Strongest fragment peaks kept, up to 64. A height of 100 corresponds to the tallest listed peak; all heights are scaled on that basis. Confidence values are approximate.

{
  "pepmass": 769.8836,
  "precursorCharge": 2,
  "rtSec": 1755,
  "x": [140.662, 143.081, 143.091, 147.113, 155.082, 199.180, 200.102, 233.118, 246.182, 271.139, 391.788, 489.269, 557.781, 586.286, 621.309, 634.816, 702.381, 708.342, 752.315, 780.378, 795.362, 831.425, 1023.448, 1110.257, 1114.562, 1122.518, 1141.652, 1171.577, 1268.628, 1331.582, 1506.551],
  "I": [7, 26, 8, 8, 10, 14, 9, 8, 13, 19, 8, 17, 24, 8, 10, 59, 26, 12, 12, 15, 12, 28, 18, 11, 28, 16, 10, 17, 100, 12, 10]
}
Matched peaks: 147.113: y1 +K | 246.182: y2 +V | 489.269: y5 +GGE | 702.381: y7 +NV | 831.425: y8 +E | 1114.562: y10 +PW | 557.781: y10++ | 1171.577: y11 +G | 586.286: y11++ | 1268.628: y12 +P | 634.816: y12++ | 143.081: b2 +AA | 271.139: b3 +Q | 708.342: b7 | 155.082: int(PG) | 200.102: int(AQ)
Suggested sequence: AAQPGPWENVGGEVK (0.99)
Modifications: none
Formula: C68H103N19O22
Precursor mass error: +0.1 ppm
Explained intensity: 70%
Bonds covered: 9 of 14
Order taken from the database: P6-W7, N9-V10, G11-E13

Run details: Peptides were produced with trypsin as the protease. Instrument: Q Exactive HF (fragmentation by HCD).